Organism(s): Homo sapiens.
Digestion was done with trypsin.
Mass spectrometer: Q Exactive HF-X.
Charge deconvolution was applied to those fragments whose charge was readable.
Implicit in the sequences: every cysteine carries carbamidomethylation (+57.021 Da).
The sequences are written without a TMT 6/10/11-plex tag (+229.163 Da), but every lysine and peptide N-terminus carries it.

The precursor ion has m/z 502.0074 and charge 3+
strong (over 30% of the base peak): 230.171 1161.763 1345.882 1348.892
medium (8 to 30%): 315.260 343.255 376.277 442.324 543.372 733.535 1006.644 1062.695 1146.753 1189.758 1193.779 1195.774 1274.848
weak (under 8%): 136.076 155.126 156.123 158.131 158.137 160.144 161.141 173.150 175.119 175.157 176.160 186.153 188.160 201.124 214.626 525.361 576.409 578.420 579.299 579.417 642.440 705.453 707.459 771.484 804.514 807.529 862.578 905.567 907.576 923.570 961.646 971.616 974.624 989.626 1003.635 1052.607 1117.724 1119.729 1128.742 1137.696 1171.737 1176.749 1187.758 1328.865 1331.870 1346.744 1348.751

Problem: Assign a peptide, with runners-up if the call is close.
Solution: IVTVEKK
Certainty: 99%
Also possible: nothing close

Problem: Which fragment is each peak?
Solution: 230.171 cleaved tag | 315.260 a(1) | 343.255 b(1) | 376.277 y(1) | 442.324 b(2) | 525.361 b(3)-H2O | 543.372 b(3) | 642.440 b(4) | 733.535 y(2) | 771.484 b(5) | 862.578 y(3) | 961.646 y(4) | 1062.695 y(5) | 1128.742 b(6) | 1161.763 y(6)

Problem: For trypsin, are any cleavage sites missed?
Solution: Missed cleavages: 1; C-terminal to K6.

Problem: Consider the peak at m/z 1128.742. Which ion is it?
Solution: The peak at m/z 1128.742 is b(6): the first 6 residues (IVTVEK), charge 1+.